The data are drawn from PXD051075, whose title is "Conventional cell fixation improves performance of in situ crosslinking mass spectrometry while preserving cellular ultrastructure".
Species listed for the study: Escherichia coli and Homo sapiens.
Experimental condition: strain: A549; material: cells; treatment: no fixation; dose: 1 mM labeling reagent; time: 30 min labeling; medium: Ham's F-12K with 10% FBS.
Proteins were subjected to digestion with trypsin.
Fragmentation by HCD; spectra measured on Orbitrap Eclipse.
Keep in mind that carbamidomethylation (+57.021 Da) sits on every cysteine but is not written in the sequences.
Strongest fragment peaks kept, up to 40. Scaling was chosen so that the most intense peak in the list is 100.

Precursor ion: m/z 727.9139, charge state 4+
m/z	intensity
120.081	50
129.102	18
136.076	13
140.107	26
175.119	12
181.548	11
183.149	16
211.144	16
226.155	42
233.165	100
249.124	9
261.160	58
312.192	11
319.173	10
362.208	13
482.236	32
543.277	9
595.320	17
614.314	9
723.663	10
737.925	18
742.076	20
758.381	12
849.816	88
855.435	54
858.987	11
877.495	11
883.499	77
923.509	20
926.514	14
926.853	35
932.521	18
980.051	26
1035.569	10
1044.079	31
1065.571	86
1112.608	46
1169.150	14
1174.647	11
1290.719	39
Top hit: IFTPLLHQIELEK[+56.0262]PKPIPYIYGSR, strong, 85%
Modifications: propionylation on K13
Molecular formula: C140H218N32O35
Calculated monoisotopic mass: 2907.6262 Da
Error: +0.1 ppm
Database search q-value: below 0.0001
Taxon: Homo sapiens
Observed mass: 2907.626 Da
Order not fixed by the main ion series: P4-L5, L11-E12, P14-K15, P16-I17, G22-S23
Fragment assignments:
120.081	50	imm F
129.102	18	?
136.076	13	imm Y
140.107	26	?
175.119	12	y1
181.548	11	?
183.149	16	internal PL-CO
211.144	16	internal PL
226.155	42	internal PK
233.165	100	a2
249.124	9	internal FT
261.160	58	b2
312.192	11	internal TPL
319.173	10	y3
362.208	13	b3
482.236	32	y4
543.277	9	?
595.320	17	y5
614.314	9	?
723.663	10	parent-NH3⁴⁺
737.925	18	y12²⁺
742.076	20	y18³⁺
758.381	12	y6
849.816	88	y21³⁺
855.435	54	y7
858.987	11	y14²⁺
877.495	11	?
883.499	77	y22³⁺
923.509	20	y15²⁺
926.514	14	?
926.853	35	?
932.521	18	y23³⁺
980.051	26	y16²⁺
1035.569	10	y17-NH3²⁺
1044.079	31	y17²⁺
1065.571	86	y9
1112.608	46	y18²⁺
1169.150	14	y19²⁺
1174.647	11	?
1290.719	39	y11